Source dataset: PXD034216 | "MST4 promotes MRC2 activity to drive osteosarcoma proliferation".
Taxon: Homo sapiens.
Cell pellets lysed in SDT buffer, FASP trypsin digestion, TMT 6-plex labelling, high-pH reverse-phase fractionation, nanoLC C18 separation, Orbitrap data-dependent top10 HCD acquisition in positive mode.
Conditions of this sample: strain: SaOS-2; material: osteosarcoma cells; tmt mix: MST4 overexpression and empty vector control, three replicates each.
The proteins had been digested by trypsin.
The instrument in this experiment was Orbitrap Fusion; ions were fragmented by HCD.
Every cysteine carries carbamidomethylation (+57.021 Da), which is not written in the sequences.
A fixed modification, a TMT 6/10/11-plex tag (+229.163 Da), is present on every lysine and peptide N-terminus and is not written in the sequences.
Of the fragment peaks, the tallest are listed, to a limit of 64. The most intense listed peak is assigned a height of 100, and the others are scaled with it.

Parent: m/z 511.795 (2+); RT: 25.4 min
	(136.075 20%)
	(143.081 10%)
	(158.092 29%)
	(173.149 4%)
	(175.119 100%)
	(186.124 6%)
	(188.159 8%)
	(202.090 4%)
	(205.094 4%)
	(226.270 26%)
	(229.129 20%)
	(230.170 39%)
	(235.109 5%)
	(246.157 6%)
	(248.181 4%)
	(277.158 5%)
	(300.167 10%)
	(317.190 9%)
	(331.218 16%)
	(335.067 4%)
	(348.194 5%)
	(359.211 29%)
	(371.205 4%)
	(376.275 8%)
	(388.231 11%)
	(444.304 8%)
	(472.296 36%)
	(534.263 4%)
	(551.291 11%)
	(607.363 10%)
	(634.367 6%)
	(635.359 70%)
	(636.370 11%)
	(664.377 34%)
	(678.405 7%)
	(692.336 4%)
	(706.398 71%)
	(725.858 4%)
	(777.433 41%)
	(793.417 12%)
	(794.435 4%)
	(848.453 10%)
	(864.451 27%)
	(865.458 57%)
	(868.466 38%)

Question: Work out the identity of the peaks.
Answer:
175.119  y1
246.157  y2
317.190  y3
388.231  y4
551.291  y5
664.377  y6
359.211  b1
472.296  b2
635.359  b3
706.398  b4
777.433  b5
158.092  y1-NH3
229.129  y2-NH3
300.167  y3-NH3
371.205  y4-NH3
534.263  y5-NH3
331.218  a1
444.304  a2
607.363  a3
678.405  a4
143.081  internal AA
235.109  internal YA
348.194  internal LYA
136.075  imm Y
230.170  tag ion

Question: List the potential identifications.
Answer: ELYAAAR
Chance of being right: 99%

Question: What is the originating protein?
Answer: Malonyl-CoA-acyl carrier protein transacylase, mitochondrial (MCAT, Q8IVS2), residues 89 to 95.

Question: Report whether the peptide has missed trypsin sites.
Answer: Zero missed sites.